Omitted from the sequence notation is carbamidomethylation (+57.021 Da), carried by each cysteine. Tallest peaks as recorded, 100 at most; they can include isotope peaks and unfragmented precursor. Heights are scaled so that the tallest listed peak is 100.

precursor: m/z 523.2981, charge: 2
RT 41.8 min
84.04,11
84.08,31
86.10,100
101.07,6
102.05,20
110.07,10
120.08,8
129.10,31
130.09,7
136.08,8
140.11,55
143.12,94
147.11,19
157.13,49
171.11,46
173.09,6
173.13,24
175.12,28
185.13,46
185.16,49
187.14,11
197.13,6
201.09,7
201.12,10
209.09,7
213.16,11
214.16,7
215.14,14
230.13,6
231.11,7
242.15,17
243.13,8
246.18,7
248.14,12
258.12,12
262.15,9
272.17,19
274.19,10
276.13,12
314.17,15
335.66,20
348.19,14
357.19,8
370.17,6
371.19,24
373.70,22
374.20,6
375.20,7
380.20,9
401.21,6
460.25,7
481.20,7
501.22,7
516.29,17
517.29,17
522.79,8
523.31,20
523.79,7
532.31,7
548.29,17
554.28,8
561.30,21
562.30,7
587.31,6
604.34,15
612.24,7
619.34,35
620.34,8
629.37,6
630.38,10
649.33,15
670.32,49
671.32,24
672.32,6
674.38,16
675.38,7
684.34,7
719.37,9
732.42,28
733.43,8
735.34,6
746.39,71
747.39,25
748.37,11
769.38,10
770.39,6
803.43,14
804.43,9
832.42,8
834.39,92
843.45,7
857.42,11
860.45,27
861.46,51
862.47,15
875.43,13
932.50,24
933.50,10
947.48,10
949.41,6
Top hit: LAELSK(prop)SNK - 90%
Modified residues: propionylation on K6; Monoisotopic mass: 1044.5815 Da; Precursor mass error: +0.1 ppm; Intensity explained: 30%; Backbone bonds with an ion: 7 of 8
Fragment matches: 84.04: immonium E-H2O, 84.08: immonium K-NH3, 86.10: immonium L/I, 102.05: immonium E, 129.10: y1-H2O, 130.09: y1-NH3, 147.11: y1, 157.13: a2, 185.13: b2, 314.17: b3, 348.19: y3, 532.31: y4, 619.34: y5, 620.34: y5 iso1, 732.42: y6, 733.43: y6 iso1, 843.45: y7-H2O, 861.46: y7, 862.47: y7 iso1, 932.50: y8, 933.50: y8 iso1

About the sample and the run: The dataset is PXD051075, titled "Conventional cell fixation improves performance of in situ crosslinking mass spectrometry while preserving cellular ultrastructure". The study's record names Escherichia coli and Homo sapiens. Sample conditions: strain: A549; material: cells; treatment: 4% formaldehyde fixation; dose: 1 mM labeling reagent; time: 30 min labeling; medium: Ham's F-12K with 10% FBS. The protease used was trypsin. Instrument = Orbitrap Eclipse; fragmentation = HCD.